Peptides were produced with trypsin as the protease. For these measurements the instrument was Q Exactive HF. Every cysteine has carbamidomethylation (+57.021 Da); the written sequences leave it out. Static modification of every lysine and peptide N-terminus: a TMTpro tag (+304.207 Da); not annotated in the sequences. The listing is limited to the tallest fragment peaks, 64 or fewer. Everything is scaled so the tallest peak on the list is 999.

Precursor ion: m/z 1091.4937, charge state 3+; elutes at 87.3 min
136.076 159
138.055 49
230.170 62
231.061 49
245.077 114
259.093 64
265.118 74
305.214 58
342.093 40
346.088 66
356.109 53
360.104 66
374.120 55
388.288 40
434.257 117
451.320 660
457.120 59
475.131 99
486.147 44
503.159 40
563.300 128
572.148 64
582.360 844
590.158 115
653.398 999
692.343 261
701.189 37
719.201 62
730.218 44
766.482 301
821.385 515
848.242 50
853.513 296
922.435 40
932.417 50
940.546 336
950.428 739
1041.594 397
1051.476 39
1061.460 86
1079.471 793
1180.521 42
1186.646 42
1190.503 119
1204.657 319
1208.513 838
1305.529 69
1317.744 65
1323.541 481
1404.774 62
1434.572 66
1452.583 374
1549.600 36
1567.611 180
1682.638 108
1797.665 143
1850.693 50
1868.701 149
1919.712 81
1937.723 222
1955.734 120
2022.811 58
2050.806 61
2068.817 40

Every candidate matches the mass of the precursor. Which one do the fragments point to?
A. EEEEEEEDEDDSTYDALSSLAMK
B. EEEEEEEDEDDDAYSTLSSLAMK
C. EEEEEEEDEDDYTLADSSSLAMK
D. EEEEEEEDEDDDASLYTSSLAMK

Result: D, EEEEEEEDEDDDASLYTSSLAMK. Match counts for b and y ions: 17 for A, 20 for B, 17 for C and 25 for D.

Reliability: almost certain
What each peak is:
- 653.398: y3
- 582.360: y2
- 1208.513: b7
- 1079.471: b6
- 950.428: b5
- 451.320: y1
- 821.385: b4
- 1323.541: b8
- 1041.594: y7
- 1452.583: b9
- 940.546: y6
- 1204.657: y8
- 766.482: y4
- 853.513: y5
- 692.343: b3
- 1937.723: b14-H2O
- 1567.611: b10
- 136.076: imm(Y)
- 1868.701: b13
- 1797.665: b12
- 563.300: b2
- 1955.734: b14
- 1190.503: b7-H2O
- 434.257: b1
- 245.077: internal-ED
- 1682.638: b11
- 475.131: internal-DEDD
- 1061.460: b6-H2O
- 265.118: internal-YT
- 1305.529: b8-H2O
- 1434.572: b9-H2O
- 346.088: internal-DDD
- 360.104: internal-DED
- 1317.744: y9
- 259.093: internal-EE
- 1404.774: y10
- 2050.806: b15-H2O
- 305.214: whole tag
- 374.120: internal-EED
- 356.109: internal-EED-H2O
- 1850.693: b13-H2O
- 932.417: b5-H2O
- 231.061: internal-DD
- 1180.521: a7
- 1186.646: y8-H2O
- 2068.817: b15
- 342.093: internal-DED-H2O
- 922.435: a5
- 503.159: internal-EEED
- 1051.476: a6
- 1549.600: b10-H2O